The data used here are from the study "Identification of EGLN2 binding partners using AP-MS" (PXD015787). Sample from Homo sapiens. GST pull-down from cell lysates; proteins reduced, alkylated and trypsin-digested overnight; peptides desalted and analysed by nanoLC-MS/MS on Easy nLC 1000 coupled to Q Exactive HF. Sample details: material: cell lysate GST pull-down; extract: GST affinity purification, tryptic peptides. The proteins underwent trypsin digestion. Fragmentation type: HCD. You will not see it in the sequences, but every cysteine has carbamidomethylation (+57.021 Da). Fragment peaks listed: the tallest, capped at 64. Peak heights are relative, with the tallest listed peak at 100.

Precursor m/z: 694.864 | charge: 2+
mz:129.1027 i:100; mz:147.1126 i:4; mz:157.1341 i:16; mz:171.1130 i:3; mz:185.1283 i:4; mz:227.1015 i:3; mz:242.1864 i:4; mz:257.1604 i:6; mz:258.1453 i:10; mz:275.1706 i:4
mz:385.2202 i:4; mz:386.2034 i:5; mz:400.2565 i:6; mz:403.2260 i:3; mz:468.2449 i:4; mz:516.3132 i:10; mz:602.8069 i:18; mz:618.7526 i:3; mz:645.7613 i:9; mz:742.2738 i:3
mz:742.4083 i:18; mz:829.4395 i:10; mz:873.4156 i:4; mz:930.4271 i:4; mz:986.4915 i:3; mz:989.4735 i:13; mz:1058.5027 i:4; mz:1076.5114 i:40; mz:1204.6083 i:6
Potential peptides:
* ALKSCSPELQQK | 99%
Mods: only the fixed ones
Elemental formula: C58H101N17O20S
Calculated mass: 1387.7129 Da
Source protein: Carbonyl reductase [NADPH] 1 (CBR1, P16152)
Protein positions: 146-157
Taxon: Homo sapiens
Labelled peaks:
mz:129.1027 i:100 ann:y1-H2O; mz:147.1126 i:4 ann:y1; mz:157.1341 i:16 ann:a2; mz:171.1130 i:3 ann:unassigned; mz:185.1283 i:4 ann:b2; mz:227.1015 i:3 ann:int PE; mz:242.1864 i:4 ann:int LK; mz:257.1604 i:6 ann:y2-H2O; mz:258.1453 i:10 ann:y2-NH3; mz:275.1706 i:4 ann:y2
mz:385.2202 i:4 ann:y3-H2O; mz:386.2034 i:5 ann:y3-NH3; mz:400.2565 i:6 ann:b4; mz:403.2260 i:3 ann:y3; mz:468.2449 i:4 ann:int PELQ; mz:516.3132 i:10 ann:y4; mz:602.8069 i:18 ann:y10^2; mz:618.7526 i:3 ann:unassigned; mz:645.7613 i:9 ann:unassigned; mz:742.2738 i:3 ann:unassigned
mz:742.4083 i:18 ann:y6; mz:829.4395 i:10 ann:y7; mz:873.4156 i:4 ann:b8; mz:930.4271 i:4 ann:unassigned; mz:986.4915 i:3 ann:b9; mz:989.4735 i:13 ann:y8; mz:1058.5027 i:4 ann:y9-H2O; mz:1076.5114 i:40 ann:y9; mz:1204.6083 i:6 ann:y10